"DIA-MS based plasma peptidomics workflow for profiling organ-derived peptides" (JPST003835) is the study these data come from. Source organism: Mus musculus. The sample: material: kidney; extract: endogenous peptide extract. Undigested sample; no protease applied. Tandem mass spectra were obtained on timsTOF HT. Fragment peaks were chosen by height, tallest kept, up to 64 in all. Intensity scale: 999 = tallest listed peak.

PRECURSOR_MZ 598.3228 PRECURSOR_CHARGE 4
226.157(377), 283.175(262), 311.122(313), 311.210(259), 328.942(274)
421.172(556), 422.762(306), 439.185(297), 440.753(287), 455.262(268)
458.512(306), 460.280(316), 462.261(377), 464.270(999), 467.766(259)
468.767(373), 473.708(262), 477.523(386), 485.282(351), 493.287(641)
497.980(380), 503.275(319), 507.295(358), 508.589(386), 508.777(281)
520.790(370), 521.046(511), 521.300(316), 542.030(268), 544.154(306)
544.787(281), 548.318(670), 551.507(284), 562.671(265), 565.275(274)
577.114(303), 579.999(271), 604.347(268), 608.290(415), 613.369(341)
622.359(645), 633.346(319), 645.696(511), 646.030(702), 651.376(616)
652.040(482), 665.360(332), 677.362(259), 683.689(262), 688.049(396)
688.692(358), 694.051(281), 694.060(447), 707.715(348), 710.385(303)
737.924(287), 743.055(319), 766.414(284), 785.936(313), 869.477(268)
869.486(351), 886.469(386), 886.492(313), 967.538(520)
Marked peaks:
ion	m/z
y2	311.122
y3-18	421.172
y3	439.185
b10-18(2+)	455.262
b10(2+)	464.270
b12(2+)	548.318
b20(3+)	622.359
b21(3+)	651.376
b22(3+)	694.051
b8-18	710.385
b21-18(2+)	967.538
Best candidate: KSSATVGPKAPAVGKKASQASQEY 0.60; anything else 0.40